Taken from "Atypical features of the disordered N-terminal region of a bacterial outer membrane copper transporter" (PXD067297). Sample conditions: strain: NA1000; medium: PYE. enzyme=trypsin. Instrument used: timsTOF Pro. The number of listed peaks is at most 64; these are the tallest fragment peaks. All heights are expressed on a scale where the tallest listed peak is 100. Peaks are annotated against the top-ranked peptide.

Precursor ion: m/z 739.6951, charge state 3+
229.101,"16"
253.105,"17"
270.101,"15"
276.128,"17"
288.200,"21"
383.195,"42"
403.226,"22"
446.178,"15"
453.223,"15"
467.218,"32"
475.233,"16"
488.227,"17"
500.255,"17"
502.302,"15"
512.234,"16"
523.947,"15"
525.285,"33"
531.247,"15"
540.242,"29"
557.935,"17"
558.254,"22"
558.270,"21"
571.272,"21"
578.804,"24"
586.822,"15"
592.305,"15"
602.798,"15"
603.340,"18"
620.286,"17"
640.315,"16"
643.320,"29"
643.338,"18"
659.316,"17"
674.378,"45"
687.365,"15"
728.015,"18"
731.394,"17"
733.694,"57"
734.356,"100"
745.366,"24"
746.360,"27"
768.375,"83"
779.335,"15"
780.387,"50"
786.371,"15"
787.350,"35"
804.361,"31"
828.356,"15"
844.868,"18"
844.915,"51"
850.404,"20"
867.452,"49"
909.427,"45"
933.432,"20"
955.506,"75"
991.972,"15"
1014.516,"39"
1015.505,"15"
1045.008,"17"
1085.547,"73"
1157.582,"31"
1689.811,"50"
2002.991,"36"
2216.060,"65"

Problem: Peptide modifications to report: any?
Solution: None.

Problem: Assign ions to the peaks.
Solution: 525.285 (y4+), 640.315 (y5+ +D), 768.375 (y6+ +Q), 867.452 (y7+ +V), 1014.516 (y8+ +F), 1085.547 (y9+ +A), 578.804 (y10++ +A), 780.387 (y14++), 844.915 (y15++ +E), 909.427 (y16++ +E), 1045.008 (y19++ +SAL), 786.371 (b8+), 933.432 (b9+ +F), 850.404 (y7-NH3+), 383.195 (b4-NH3+), 512.234 (b5-NH3+), 733.694 (precursor-H2O+++)

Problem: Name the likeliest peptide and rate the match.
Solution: QSALEEAGFQAAFVQDNHVR (very high, 99%)

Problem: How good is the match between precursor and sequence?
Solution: That is an error of +1.1 ppm, since the calculated m/z is 739.6943.